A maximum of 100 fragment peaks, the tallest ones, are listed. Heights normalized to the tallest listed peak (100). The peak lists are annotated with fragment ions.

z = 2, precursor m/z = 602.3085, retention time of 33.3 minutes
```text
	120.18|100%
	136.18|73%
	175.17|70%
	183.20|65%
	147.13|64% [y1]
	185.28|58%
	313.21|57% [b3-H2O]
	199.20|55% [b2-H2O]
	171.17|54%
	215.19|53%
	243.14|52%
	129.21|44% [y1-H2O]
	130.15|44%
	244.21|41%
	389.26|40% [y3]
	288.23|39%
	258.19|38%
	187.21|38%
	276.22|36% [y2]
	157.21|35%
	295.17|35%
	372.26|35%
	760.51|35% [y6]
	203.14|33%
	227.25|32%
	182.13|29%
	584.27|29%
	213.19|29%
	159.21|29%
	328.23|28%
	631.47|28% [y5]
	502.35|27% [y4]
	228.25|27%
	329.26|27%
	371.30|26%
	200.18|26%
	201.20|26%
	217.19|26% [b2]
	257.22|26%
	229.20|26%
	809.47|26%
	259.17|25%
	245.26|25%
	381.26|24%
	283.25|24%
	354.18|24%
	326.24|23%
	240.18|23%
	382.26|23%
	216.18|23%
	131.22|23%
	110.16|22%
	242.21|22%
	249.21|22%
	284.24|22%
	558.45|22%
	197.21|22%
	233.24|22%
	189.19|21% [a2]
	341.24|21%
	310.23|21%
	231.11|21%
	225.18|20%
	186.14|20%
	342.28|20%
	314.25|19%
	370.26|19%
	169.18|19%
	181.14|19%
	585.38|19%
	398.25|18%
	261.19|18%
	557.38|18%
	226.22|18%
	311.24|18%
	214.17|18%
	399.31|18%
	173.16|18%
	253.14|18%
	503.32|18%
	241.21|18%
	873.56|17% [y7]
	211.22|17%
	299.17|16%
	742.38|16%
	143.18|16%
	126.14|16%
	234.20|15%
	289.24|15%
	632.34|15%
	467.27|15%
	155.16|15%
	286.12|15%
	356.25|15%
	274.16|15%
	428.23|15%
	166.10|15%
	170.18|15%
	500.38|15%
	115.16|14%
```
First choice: ESNLEELLEK (99%)
Molecular formula: C51H86N12O21
Calculated monoisotopic mass: 1202.6030 Da
Error: -0.5 ppm
Matched intensity: 16%
Protein match: Transmembrane protein 192 (727420, A0A7M7FZI3)
Protein positions: 230-239

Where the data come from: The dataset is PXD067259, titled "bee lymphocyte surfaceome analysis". The sample originates from Apis mellifera. The sample: material: hemocytes; extract: cell-surface tryptic shaving peptides. Cleaved with trypsin. The mass spectrometer used was Orbitrap Exploris 240, with HCD as the fragmentation method. The fragment scans are low resolution (about ±0.5 m/z).